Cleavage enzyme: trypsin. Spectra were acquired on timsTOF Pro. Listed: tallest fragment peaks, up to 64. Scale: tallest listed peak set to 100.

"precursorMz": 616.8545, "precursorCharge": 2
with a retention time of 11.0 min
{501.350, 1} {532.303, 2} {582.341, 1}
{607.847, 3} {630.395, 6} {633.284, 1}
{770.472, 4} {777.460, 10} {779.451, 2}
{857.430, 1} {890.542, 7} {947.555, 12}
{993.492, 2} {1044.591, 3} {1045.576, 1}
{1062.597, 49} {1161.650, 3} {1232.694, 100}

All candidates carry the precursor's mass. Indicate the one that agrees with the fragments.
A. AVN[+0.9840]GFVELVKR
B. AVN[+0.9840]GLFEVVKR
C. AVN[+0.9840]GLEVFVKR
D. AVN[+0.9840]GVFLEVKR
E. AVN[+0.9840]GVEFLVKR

Option: B; peptide: AVN[+0.9840]GLFEVVKR. b and y ions that find a matching peak: 4 for A, 7 for B, 5 for C, 4 for D and 4 for E.

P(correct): 99%
Interpreted peaks: y4 = 501.350 | y5 = 630.395 | y6 = 777.460 | y7 = 890.542 | y8 = 947.555 | y9 = 1062.597 | y10 = 1161.650 | y9-H2O = 1044.591 | y9-NH3 = 1045.576 | precursor-H2O++ = 607.847 | precursor = 1232.694